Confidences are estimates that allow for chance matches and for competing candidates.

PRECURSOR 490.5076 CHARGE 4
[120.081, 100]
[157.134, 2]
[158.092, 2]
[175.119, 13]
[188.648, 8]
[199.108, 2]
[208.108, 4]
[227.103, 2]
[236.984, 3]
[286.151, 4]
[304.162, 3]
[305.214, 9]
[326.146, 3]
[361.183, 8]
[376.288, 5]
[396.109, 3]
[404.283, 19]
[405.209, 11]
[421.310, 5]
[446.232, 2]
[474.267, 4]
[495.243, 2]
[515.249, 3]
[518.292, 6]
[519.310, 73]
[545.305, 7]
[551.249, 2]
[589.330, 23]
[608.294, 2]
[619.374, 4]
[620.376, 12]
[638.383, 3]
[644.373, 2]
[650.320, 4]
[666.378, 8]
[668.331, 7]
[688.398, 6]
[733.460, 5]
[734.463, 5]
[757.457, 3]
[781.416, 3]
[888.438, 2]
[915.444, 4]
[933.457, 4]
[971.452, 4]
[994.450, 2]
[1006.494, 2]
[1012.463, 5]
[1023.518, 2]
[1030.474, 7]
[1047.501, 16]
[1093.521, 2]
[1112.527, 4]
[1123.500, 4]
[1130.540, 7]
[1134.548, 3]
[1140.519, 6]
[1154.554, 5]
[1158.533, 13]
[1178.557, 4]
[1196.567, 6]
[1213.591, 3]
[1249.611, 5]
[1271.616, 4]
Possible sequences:
1. [+304.2071]-VDFPENQLVALTER plus an aluminium ion in place of three protons (+23.958 Da), site not determined	strong, 90%
Taxon: Python bivittatus | Measured neutral mass: 1958.001 Da
Fragment ions: 120.08 [F immonium], 158.09 [y1-NH3+], 175.12 [y1+], 286.15 [y2-H2O+], 304.16 [y2+], 305.21 [tag ion], 376.29 [a1+], 396.11 [int(E[+23.9581]NQ)], 404.28 [b1+], 405.21 [y3+], 518.29 [y4+], 519.31 [b2+], 589.33 [y5+], 638.38 [a3+], 666.38 [b3+], 688.40 [y6+], 1012.46 [b6-H2O+], 1030.47 [b6+], 1130.54 [a7+], 1140.52 [b7-H2O+], 1158.53 [b7+], 1271.62 [b8+]

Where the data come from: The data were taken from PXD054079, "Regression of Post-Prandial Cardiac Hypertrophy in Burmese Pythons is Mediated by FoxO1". Origin (species): Python bivittatus. Sample conditions: material: heart ventricle tissue; mixed: pooled feeding timepoints (TMT multiplex). Digestion of the proteins employed trypsin. The instrument was Q Exactive HF-X. The software merged each recognised isotope cluster into one peak at charge 1.